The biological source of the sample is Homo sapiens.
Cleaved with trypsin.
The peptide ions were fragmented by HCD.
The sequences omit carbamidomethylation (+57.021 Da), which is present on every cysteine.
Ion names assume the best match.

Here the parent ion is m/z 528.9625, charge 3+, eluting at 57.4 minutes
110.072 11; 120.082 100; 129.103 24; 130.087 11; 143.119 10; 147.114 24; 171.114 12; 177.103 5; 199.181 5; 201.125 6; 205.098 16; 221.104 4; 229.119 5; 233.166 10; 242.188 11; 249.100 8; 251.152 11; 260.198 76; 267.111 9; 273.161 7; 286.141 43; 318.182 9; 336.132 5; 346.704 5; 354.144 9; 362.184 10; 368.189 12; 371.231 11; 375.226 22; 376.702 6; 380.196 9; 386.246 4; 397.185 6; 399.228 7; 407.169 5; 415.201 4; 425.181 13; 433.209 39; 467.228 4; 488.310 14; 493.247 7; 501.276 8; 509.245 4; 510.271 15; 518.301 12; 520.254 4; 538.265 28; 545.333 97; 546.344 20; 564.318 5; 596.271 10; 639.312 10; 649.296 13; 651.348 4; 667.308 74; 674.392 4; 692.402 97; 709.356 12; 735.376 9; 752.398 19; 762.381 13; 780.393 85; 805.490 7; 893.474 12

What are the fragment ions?
- 147.114: y1+ +K
- 260.198: y2+ +L
- 375.226: y3+ +D
- 488.310: y4+ +L
- 545.333: y5+ +G
- 692.402: y6+ +F
- 346.704: y6++
- 805.490: y7+ +I
- 425.181: b4+
- 538.265: b5+ +L
- 667.308: b6+ +E
- 780.393: b7+ +L
- 893.474: b8+ +I
- 129.103: y1-H2O+
- 130.087: y1-NH3+
- 242.188: y2-H2O+
- 674.392: y6-H2O+
- 407.169: b4-H2O+
- 520.254: b5-H2O+
- 649.296: b6-H2O+
- 762.381: b7-H2O+
- 397.185: a4+
- 510.271: a5+
- 639.312: a6+
- 752.398: a7+
- 143.119: int. GL-CO
- 171.114: int. GL
- 177.103: int. FG-CO
- 201.125: int. LD-CO
- 205.098: int. FG
- 229.119: int. LD
- 249.100: int. EH-H2O
- 251.152: int. HL
- 267.111: int. EH
- 286.141: int. GLD
- 318.182: int. IFG
- 336.132: int. SEH-H2O
- 354.144: int. SEH
- 362.184: int. EHL-H2O
- 380.196: int. EHL
- 399.228: int. GLDL
- 433.209: int. FGLD
- 467.228: int. SEHL
- 110.072: immonium H
- 120.082: immonium F

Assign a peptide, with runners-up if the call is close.
- ASEHLELIFGLDLK [near certain, 99%]

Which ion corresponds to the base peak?
At m/z 120.082: immonium F, corresponding to the immonium ion of phenylalanine.

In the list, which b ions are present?
b4, b5, b6, b7 and b8.

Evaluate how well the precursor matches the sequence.
That is an error of +6.2 ppm, since the calculated m/z is 528.9592.